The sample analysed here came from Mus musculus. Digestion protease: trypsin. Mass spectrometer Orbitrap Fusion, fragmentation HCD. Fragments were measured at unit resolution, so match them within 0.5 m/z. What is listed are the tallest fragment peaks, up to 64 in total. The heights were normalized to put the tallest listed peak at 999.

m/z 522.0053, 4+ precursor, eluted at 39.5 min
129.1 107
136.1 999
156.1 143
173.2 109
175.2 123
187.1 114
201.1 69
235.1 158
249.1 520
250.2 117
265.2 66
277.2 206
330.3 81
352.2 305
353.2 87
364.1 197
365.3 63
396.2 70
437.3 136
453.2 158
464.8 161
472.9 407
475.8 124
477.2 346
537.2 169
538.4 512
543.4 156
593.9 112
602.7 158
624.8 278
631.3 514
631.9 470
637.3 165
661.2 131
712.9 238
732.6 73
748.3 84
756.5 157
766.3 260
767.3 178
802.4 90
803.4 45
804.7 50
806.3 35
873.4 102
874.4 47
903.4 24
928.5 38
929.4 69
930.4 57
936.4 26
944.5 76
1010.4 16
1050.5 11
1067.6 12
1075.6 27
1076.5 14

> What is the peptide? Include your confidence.
M[+15.9949]SELPSYGEMAAEKLKER, probability 99%

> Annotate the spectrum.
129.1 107 unassigned
136.1 999 immonium Y
156.1 143 unassigned
173.2 109 unassigned
175.2 123 y(1)
187.1 114 unassigned
201.1 69 unassigned
235.1 158 b(2)
249.1 520 unassigned
250.2 117 unassigned
265.2 66 unassigned
277.2 206 unassigned
330.3 81 unassigned
352.2 305 unassigned
353.2 87 unassigned
364.1 197 b(3)
365.3 63 b(3) M+1
396.2 70 unassigned
437.3 136 y(7) 2+
453.2 158 unassigned
464.8 161 unassigned
472.9 407 y(8) 2+
475.8 124 y(12) 3+
477.2 346 b(4)
537.2 169 y(14) 3+
538.4 512 y(9) 2+
543.4 156 unassigned
593.9 112 y(10)-H2O 2+
602.7 158 y(10) 2+
624.8 278 unassigned
631.3 514 y(11) 2+
631.9 470 unassigned
637.3 165 unassigned
661.2 131 b(6)
712.9 238 y(12) 2+
732.6 73 unassigned
748.3 84 unassigned
756.5 157 y(13) 2+
766.3 260 unassigned
767.3 178 unassigned
802.4 90 y(6)
803.4 45 y(6) M+1
804.7 50 unassigned
806.3 35 b(7)-H2O
873.4 102 y(7)
874.4 47 y(7) M+1
903.4 24 unassigned
928.5 38 unassigned
929.4 69 unassigned
930.4 57 unassigned
936.4 26 unassigned
944.5 76 y(8)
1010.4 16 b(9)
1050.5 11 unassigned
1067.6 12 unassigned
1075.6 27 y(9)
1076.5 14 y(9) M+1

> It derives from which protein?
EH domain-binding protein 1 (Ehbp1, Q69ZW3), residues 885 to 902.

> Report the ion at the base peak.
You are looking at immonium Y at m/z 136.1, which corresponds to the immonium ion of tyrosine.

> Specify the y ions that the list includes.
y1, y6, y7, y8, y9, y10, y11, y12, y13 and y14.

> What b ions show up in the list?
b2, b3, b4, b6 and b9.